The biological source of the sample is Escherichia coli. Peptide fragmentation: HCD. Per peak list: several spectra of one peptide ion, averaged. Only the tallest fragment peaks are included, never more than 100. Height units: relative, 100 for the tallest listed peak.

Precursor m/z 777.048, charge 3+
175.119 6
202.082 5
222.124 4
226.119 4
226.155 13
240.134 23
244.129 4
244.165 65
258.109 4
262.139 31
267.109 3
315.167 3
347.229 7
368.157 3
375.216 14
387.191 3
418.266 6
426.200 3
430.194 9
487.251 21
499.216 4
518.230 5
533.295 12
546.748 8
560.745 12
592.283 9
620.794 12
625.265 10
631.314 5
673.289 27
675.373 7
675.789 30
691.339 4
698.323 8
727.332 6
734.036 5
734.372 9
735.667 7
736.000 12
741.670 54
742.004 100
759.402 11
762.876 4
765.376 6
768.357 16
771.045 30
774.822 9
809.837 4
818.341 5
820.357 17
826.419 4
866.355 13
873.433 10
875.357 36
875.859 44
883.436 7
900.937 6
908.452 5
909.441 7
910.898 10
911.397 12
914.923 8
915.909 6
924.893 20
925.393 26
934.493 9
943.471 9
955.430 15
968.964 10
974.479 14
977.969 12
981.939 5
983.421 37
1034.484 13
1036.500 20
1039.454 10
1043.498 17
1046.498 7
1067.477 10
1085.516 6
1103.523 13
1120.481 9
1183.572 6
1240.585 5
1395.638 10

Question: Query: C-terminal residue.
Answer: Lysine (K).

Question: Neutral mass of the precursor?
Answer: The calculation (m/z − 1.00728) × 3 returns 2328.122 Da.

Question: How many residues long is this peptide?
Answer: Its length is 19 residues.

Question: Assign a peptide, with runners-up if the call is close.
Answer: EKGEAYKKPDHYEEIHMPK, probability 99%

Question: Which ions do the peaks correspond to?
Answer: y2 (244.165) | y7 (883.436) | y8 (1046.498) | y9^2 (592.283) | y11 (1395.638) | y11^2 (698.323) | y13^2 (826.419) | y15^2 (943.471) | y17^2 (1036.500) | y17^3 (691.339) | y18^3 (734.036) | b3 (315.167) | b8 (934.493) | b15^2 (909.441) | b16^2 (977.969) | b17^2 (1043.498) | y2-18 (226.155) | b2-18 (240.134) | b4-18 (426.200) | b16-18^2 (968.964) | b17-18^2 (1034.484) | prec-18^3 (771.045) | internal-GEA (258.109) | y18^3 isotope (734.372)